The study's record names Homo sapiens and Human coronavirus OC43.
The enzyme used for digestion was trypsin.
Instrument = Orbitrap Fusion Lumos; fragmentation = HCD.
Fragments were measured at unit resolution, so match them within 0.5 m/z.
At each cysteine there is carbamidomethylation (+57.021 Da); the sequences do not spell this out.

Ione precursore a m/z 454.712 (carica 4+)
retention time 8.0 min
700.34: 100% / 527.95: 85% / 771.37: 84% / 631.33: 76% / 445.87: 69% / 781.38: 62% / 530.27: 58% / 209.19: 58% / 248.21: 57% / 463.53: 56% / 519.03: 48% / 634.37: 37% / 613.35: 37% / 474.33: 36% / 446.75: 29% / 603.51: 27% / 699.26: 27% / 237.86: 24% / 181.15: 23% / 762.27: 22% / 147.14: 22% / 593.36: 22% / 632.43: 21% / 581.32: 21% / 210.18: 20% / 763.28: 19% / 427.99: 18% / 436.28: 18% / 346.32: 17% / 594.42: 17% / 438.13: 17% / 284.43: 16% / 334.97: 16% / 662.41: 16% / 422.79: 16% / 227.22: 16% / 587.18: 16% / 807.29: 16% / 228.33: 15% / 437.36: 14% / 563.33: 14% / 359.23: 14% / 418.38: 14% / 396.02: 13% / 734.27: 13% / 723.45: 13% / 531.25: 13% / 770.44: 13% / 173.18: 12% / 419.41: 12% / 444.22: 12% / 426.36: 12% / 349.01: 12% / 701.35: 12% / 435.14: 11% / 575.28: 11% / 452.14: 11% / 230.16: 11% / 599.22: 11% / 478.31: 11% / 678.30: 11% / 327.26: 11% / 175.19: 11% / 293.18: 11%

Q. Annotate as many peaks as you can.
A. y1 147.14, y2 248.21, y4 474.33, y4^2+ 237.86, y7^2+ 427.99, y8^2+ 463.53, y9^2+ 527.95, b4 530.27, b5 631.33, b6 762.27, b10^2+ 603.51, y2-H2O 230.16, y3-H2O 359.23, y10^2+ or y5-H2O 593.36, b4 iso1 531.25, b5 iso1 632.43

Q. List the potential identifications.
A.
1) EREDTMEASRHPETK - near certain

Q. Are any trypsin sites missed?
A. Cleavage was missed after R2 and R10, for a total of 2.